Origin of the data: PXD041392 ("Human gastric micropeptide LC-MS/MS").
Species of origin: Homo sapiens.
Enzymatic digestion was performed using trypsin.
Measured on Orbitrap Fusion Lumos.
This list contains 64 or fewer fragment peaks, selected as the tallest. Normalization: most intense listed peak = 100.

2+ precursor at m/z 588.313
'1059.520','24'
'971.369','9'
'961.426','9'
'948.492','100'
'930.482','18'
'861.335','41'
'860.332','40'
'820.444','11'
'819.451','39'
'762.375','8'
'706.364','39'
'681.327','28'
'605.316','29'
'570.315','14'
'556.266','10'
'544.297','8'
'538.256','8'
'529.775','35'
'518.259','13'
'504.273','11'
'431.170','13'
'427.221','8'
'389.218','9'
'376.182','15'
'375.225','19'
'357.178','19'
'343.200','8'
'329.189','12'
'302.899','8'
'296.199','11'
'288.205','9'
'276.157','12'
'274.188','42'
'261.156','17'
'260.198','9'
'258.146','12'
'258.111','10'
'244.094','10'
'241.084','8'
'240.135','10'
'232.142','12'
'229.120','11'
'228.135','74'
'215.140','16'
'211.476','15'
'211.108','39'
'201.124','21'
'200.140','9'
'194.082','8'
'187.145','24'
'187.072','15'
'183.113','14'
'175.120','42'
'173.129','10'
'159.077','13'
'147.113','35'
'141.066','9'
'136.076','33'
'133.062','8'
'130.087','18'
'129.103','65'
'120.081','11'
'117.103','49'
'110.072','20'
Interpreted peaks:
147.113: y1
276.157: y2
375.225: y3
504.273: y4
605.316: y5
706.364: y6
819.451: y7
948.492: y8
228.135: b2
357.178: b3
129.103: y1-H2O
130.087: y1-NH3
258.146: y2-H2O
930.482: y8-H2O
1059.520: y9-NH3
529.775: y9-H2O++
211.108: b2-NH3
200.140: a2
187.145: internal-LT-CO
201.124: internal-EV-CO
215.140: internal-LT
229.120: internal-EV
258.111: internal-QE
Proposed peptide: VQELTTEVEK
How sure: 99%
Elemental formula: C50H86N12O20
Matched intensity: 51%
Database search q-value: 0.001
From protein: Dynactin subunit 2 (DCTN2, Q13561)
Cleavage: one end was not made by the enzyme